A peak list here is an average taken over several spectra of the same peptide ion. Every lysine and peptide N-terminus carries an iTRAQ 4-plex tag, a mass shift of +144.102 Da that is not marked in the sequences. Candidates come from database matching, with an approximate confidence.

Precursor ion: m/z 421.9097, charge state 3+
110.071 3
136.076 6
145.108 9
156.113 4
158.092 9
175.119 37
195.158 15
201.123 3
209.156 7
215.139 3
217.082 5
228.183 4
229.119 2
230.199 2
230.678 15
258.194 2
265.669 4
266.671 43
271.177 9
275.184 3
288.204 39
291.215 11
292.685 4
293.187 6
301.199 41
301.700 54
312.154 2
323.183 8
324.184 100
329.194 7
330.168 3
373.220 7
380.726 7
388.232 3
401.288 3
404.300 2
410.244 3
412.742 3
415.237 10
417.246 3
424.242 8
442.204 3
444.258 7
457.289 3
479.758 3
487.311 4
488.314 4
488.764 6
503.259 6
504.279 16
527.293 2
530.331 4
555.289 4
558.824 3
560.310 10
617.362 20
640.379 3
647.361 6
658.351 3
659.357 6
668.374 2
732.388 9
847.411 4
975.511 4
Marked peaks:
mz,ion
324.184,b3++
266.671,b2++
288.204,y2
175.119,y1
617.362,y5
504.279,y4
145.108,whole tag
271.177,y2-NH3
732.388,y6
158.092,y1-NH3
380.726,b4++
209.156,b1++
488.764,b6++
647.361,b3
217.082,internal ES
847.411,y7
479.758,b6-H2O++
201.123,internal SL
330.168,internal IES
229.119,internal DI
312.154,internal IES-H2O
Candidate peptides:
1. KDDIESLR 0.80
2. KDDISELR 0.15

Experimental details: Species of origin: Plasmodium falciparum. How were the ions fragmented? By HCD.